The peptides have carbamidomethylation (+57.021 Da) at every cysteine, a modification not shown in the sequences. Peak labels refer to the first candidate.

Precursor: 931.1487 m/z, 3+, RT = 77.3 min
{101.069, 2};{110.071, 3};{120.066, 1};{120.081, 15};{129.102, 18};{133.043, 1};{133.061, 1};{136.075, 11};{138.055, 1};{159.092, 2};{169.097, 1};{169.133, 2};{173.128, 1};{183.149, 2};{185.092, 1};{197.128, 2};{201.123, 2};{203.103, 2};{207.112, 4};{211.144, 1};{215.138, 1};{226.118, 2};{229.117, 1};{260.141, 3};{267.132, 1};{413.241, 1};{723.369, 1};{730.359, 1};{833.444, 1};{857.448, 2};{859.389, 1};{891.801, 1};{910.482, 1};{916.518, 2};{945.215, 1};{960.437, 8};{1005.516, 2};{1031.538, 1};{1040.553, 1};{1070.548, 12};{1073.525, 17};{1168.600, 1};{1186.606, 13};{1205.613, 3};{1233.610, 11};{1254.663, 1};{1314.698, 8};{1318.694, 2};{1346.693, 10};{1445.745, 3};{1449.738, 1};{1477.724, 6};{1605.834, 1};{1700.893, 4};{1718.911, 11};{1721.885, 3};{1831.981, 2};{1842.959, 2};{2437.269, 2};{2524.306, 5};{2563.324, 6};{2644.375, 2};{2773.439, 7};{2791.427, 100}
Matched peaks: y(1)+ at 120.066 | y(2)+ at 267.132 | y(6)+ at 730.359 | y(7)+ at 859.389 | y(8)+ at 960.437 | y(9)+ at 1073.525 | y(10)+ at 1186.606 | y(11)+ at 1314.698 | y(12)+ at 1445.745 | y(12)++ at 723.369 | y(14)+ at 1721.885 | y(22)+ at 2563.324 | b(2)+ at 229.117 | b(4)+ at 413.241 | b(10)+ at 1070.548 | b(11)+ at 1233.610 | b(12)+ at 1346.693 | b(13)+ at 1477.724 | b(14)+ at 1605.834 | b(15)+ at 1718.911 | b(16)+ at 1831.981 | b(16)++ at 916.518 | b(18)++ at 1031.538 | y(10)-H2O+ at 1168.600 | b(15)-H2O+ at 1700.893 | b(22)-NH3++ at 1254.663 | a(2)+ at 201.123 | a(11)+ at 1205.613 | a(12)+ at 1318.694 | a(13)+ at 1449.738 | p+ at 2791.427 | int LT-H2O at 197.128 | int LT at 215.138 | int MK at 260.141 | F immonium at 120.081 | Y immonium at 136.075
Peptide call: LDLAGRDLTDYLMKILTERGYSFT
Conf.: 0.99
Chemical formula: C125H199N31O39S
Calculated mass: 2790.4262 Da
Precursor error: -0.7 ppm
Share of listed intensity explained: 78%
Cleavages seen: 13 of 23
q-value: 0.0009
Residues the ladder does not order: L1-D2, L3-A4, G5-D10, R19-S22

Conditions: The biological source of the sample is Mus musculus. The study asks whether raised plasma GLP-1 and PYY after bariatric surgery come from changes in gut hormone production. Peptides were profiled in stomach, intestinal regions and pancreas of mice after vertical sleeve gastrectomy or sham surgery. Sample conditions: extract: 80% acetonitrile supernatant, HLB solid phase extraction, reduced and alkylated peptides. The samples were not digested with a protease. Measurements were performed with Q Exactive as the instrument.